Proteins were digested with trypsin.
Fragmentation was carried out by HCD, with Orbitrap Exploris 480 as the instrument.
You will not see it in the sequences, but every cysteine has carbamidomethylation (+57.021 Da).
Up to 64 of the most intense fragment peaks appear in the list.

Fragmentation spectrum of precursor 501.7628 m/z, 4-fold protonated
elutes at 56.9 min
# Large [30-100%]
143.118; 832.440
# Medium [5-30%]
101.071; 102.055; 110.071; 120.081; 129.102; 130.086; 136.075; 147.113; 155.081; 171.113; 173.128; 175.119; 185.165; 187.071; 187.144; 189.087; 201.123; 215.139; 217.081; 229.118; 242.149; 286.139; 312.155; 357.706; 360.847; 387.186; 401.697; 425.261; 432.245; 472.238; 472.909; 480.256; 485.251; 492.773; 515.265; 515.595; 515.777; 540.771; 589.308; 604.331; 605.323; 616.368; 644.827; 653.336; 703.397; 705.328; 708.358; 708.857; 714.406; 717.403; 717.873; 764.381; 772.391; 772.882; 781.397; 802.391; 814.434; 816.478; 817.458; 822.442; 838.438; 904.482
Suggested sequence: IDTLQQQFAHYEQVKR
Certainty: confident, 99%
Also possible: none close
Modified residues: none
Formula: C89H138N26O27
Error: -0.2 ppm
Share of listed intensity explained: 28%
Bonds covered: 8 of 15
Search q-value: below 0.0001
Order taken from the database: I1-D2, T3-L4, Y11-K15
Peak labels:
m/z 175.119: y1
m/z 822.442: y6
m/z 480.256: y7++
m/z 515.777: y8++
m/z 589.308: y9++
m/z 653.336: y10++
m/z 781.397: y12++
m/z 229.118: b2
m/z 644.827: y10-NH3++
m/z 708.358: y11-H2O++
m/z 708.857: y11-NH3++
m/z 772.391: y12-H2O++
m/z 772.882: y12-NH3++
m/z 312.155: b3-H2O
m/z 201.123: a2
m/z 101.071: imm Q
m/z 102.055: imm E
m/z 110.071: imm H
m/z 120.081: imm F
m/z 136.075: imm Y